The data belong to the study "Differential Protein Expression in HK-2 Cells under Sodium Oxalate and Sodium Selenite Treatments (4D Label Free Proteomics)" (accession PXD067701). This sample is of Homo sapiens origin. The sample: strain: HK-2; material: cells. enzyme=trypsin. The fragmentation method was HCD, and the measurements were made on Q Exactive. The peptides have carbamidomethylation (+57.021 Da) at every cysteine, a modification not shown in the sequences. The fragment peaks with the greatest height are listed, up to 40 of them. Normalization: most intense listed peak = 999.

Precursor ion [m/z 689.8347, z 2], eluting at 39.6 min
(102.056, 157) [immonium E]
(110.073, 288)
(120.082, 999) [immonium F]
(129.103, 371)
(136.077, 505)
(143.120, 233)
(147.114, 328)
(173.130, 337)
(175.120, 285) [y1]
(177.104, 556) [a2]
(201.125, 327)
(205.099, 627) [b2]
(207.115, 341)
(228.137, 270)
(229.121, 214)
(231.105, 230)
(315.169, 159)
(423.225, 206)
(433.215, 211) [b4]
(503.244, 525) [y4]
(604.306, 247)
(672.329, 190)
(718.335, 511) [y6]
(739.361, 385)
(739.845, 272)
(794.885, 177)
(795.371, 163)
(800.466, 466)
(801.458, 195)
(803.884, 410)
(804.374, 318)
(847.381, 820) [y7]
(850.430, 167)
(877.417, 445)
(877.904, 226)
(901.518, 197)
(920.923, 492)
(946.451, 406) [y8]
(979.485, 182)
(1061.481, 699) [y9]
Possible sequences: {"GFLDVENTPCAR": "firm, 99%"}
PTMs: only the fixed ones
Chemical formula: C58H91N17O20S
Intensity explained: 41%
Protein match: Cytochrome c oxidase assembly protein COX20, mitochondrial (COX20, Q5RI15)
Protein positions: 20-31
Organism: Homo sapiens
Precursor neutral mass: 1377.655 Da
Peptide ends: one end was not made by the enzyme
Order taken from the database: G1-F2, N7-T8, P9-A11